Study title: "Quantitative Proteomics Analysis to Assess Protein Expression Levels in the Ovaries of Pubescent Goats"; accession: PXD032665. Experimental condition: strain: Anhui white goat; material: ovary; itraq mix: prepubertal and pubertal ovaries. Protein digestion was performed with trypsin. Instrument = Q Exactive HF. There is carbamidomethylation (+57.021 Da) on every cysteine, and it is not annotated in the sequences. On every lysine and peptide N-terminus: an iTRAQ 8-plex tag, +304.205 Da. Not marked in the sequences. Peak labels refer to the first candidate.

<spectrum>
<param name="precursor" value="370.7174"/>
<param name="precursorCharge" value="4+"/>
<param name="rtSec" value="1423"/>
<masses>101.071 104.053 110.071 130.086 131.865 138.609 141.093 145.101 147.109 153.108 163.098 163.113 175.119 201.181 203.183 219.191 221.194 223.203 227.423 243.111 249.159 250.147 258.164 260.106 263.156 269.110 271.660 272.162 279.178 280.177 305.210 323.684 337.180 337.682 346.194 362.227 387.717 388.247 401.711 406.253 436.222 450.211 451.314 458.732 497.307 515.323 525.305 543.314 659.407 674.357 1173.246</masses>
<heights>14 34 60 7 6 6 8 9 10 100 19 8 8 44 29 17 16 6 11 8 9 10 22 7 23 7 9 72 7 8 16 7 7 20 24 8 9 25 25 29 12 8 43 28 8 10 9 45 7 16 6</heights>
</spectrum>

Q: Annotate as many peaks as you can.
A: 451.314 is y(1), 406.253 is b(1), 543.314 is b(2), 272.162 is b(2)++, 674.357 is b(3), 337.682 is b(3)++, 401.711 is b(4)++, 458.732 is b(5)++, 525.305 is b(2)-H2O, 263.156 is b(2)-H2O++, 515.323 is a(2), 260.106 is int(MQ), 101.071 is Imm-Q, 104.053 is Imm-M, 110.071 is Imm-H, 305.210 is cleaved tag

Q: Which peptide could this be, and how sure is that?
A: THMQNIK
ID confidence: almost certain, 99%

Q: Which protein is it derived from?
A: Septin-type G domain-containing protein (A0A8C2SI44), residues 590 to 596 (not unique: other genes encoding it, 3).

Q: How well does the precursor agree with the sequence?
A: The deviation from the calculated m/z of 370.7195 is -5.7 ppm.

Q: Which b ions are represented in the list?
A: b1, b2, b3, b4 and b5.

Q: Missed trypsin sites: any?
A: Missed cleavages: none.